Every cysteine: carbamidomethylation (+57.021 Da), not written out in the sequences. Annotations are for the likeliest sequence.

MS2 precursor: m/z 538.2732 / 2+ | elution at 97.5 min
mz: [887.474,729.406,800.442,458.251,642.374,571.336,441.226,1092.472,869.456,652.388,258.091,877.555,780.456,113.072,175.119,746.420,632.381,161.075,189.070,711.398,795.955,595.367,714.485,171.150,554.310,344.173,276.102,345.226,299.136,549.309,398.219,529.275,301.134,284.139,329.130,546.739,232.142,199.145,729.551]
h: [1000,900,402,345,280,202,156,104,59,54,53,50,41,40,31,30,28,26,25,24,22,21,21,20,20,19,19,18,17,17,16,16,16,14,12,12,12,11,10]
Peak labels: 175.119 -> y1; 458.251 -> y3; 571.336 -> y4; 642.374 -> y5; 729.406 -> y6; 800.442 -> y7; 887.474 -> y8; 189.070 -> b2; 276.102 -> b3; 344.173 -> y2-NH3; 441.226 -> y3-NH3; 554.310 -> y4-NH3; 711.398 -> y6-H2O; 258.091 -> b3-H2O; 329.130 -> b4-H2O; 161.075 -> a2; 284.139 -> int PW
Best candidate: GMSASALPWR (prob. 0.99)
Chemical formula: C47H74N14O13S
Error: +3.5 ppm
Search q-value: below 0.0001
Protein's organism: Toxoplasma gondii
Observed mass: 1074.532 Da
Order not fixed by the main ion series: G1-M2, P8-W9

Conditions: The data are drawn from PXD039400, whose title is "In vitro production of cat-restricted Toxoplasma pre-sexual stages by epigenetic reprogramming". Species listed for the study: Homo sapiens and Toxoplasma gondii RH. Recorded for this sample: strain: RH AP2XII-1 mAID / AP2XI-2 mAID; material: infected human foreskin fibroblast cells; genotype: AP2XII-1 and AP2XI-2 conditional double knockdown (auxin-inducible degron); treatment: indole-3-acetic acid (AP2 depletion); time: 48 h; medium: DMEM with 10% fetal bovine serum. Digestion of the proteins employed trypsin. The data come from Q Exactive HF.